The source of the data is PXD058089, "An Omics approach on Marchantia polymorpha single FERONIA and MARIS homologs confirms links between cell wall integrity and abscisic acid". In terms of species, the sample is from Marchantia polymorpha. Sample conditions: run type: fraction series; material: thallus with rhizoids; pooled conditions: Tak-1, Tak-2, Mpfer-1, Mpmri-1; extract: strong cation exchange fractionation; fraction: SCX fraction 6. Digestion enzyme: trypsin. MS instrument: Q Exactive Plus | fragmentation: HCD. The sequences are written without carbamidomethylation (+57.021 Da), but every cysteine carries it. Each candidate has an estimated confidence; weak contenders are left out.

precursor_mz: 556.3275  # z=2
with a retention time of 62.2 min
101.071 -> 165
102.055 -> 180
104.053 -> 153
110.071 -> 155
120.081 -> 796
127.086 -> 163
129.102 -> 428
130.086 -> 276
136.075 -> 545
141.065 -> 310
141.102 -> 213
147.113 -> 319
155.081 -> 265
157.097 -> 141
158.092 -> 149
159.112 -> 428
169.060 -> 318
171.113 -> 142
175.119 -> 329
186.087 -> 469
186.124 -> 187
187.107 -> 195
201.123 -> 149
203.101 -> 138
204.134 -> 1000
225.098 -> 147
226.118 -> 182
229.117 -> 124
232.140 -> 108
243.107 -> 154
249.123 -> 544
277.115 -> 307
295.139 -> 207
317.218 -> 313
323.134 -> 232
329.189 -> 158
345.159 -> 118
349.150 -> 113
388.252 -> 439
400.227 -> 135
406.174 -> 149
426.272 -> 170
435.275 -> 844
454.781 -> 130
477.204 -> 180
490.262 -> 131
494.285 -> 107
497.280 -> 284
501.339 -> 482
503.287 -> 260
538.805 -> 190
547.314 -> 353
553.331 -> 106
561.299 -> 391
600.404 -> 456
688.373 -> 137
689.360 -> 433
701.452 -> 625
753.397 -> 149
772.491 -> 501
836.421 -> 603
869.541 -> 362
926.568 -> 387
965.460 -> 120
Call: ANGPATVLAIGK
Reliability: very high
Modifications: none
Elemental formula: C49H86N14O15
Matched intensity: 54%
Bonds covered: 10 of 11
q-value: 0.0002
Protein match: Chalcone synthase (AXG93_3833s1290, A0A176VJW7)
Position in protein: 18-29
Organism: Marchantia polymorpha
Order not shown by the fragments: A1-N2
Assigned peaks:
101.071 -> 165 [unassigned]
102.055 -> 180 [unassigned]
104.053 -> 153 [unassigned]
110.071 -> 155 [unassigned]
120.081 -> 796 [unassigned]
127.086 -> 163 [GP-CO internal]
129.102 -> 428 [y(1)-H2O]
130.086 -> 276 [y(1)-NH3]
136.075 -> 545 [unassigned]
141.065 -> 310 [unassigned]
141.102 -> 213 [unassigned]
147.113 -> 319 [y(1)]
155.081 -> 265 [GP internal]
157.097 -> 141 [unassigned]
158.092 -> 149 [a(2)]
159.112 -> 428 [unassigned]
169.060 -> 318 [b(2)-NH3]
171.113 -> 142 [IG internal]
175.119 -> 329 [unassigned]
186.087 -> 469 [b(2)]
186.124 -> 187 [y(2)-H2O]
187.107 -> 195 [y(2)-NH3]
201.123 -> 149 [TV internal]
203.101 -> 138 [unassigned]
204.134 -> 1000 [y(2)]
225.098 -> 147 [b(3)-H2O]
226.118 -> 182 [GPA internal]
229.117 -> 124 [unassigned]
232.140 -> 108 [unassigned]
243.107 -> 154 [b(3)]
249.123 -> 544 [unassigned]
277.115 -> 307 [unassigned]
295.139 -> 207 [unassigned]
317.218 -> 313 [y(3)]
323.134 -> 232 [b(4)-NH3]
329.189 -> 158 [unassigned]
345.159 -> 118 [unassigned]
349.150 -> 113 [unassigned]
388.252 -> 439 [y(4)]
400.227 -> 135 [unassigned]
406.174 -> 149 [unassigned]
426.272 -> 170 [y(9)-H2O++]
435.275 -> 844 [y(9)++]
454.781 -> 130 [y(10)-H2O++]
477.204 -> 180 [unassigned]
490.262 -> 131 [unassigned]
494.285 -> 107 [unassigned]
497.280 -> 284 [unassigned]
501.339 -> 482 [y(5)]
503.287 -> 260 [unassigned]
538.805 -> 190 [unassigned]
547.314 -> 353 [prec-H2O++]
553.331 -> 106 [PATVLA internal]
561.299 -> 391 [unassigned]
600.404 -> 456 [y(6)]
688.373 -> 137 [unassigned]
689.360 -> 433 [unassigned]
701.452 -> 625 [y(7)]
753.397 -> 149 [unassigned]
772.491 -> 501 [y(8)]
836.421 -> 603 [unassigned]
869.541 -> 362 [y(9)]
926.568 -> 387 [y(10)]
965.460 -> 120 [unassigned]
Probably co-isolated: FEFQAEVSR, 2+, precursor 556.77. Ions: y(1) 175.119, y(4) 490.262, y(5) 561.299, y(6) 689.360, y(7) 836.421, y(8) 965.460